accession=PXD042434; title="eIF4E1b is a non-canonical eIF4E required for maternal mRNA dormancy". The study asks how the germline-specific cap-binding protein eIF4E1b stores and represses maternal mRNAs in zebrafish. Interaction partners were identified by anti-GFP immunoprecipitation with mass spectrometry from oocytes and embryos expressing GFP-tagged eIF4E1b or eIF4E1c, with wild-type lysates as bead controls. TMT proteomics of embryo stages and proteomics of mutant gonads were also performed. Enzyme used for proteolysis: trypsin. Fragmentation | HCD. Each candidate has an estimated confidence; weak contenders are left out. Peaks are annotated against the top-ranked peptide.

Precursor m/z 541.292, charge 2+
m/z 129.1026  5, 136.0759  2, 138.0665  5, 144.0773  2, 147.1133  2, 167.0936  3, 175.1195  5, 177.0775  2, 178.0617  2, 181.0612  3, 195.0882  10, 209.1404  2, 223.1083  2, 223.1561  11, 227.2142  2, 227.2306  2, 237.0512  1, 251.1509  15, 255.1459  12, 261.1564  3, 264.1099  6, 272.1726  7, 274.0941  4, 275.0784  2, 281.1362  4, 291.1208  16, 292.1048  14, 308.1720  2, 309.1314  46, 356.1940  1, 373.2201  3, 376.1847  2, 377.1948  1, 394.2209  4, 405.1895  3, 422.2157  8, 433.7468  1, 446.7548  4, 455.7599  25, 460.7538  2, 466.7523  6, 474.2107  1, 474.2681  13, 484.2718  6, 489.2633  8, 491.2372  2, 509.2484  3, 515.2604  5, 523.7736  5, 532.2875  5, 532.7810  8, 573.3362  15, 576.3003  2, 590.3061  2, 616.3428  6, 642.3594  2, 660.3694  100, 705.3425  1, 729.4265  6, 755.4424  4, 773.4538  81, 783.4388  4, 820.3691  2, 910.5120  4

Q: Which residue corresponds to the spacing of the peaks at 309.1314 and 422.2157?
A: Peak-to-peak difference 113.0843; matches leucine or isoleucine (L/I), residue mass 113.0841.

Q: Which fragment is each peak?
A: 175.1195 [y1 +R], 272.1726 [y2 +P], 373.2201 [y3 +T], 474.2681 [y4 +T], 573.3362 [y5 +V], 660.3694 [y6 +S], 773.4538 [y7 +L], 910.5120 [y8 +H], 455.7599 [y8 2+], 484.2718 [y9 2+ +G], 309.1314 [b3 +NGH], 422.2157 [b4 +L], 509.2484 [b5 +S], 255.1459 [y2-NH3], 356.1940 [y3-NH3], 642.3594 [y6-H2O], 755.4424 [y7-H2O], 446.7548 [y8-H2O 2+], 291.1208 [b3-H2O], 292.1048 [b3-NH3], 405.1895 [b4-NH3], 491.2372 [b5-H2O], 590.3061 [b6-H2O], 144.0773 [a2], 281.1362 [a3], 394.2209 [a4], 532.2875 [prec-H2O 2+], 532.7810 [prec-NH3 2+], 167.0936 [internal GH-CO], 195.0882 [internal GH], 223.1561 [internal HL-CO], 251.1509 [internal HL], 308.1720 [internal GHL]

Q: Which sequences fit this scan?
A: NGHLSVTTPR, 99%

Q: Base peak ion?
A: The ion y6 accounts for m/z 660.3694: the last 6 residues (SVTTPR), charge 1+.

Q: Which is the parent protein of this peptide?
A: Unconventional myosin-Ic (myo1c, A5PF48), residues 1015 to 1024 (shared; other genes: 1).

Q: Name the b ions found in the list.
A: b3, b4 and b5.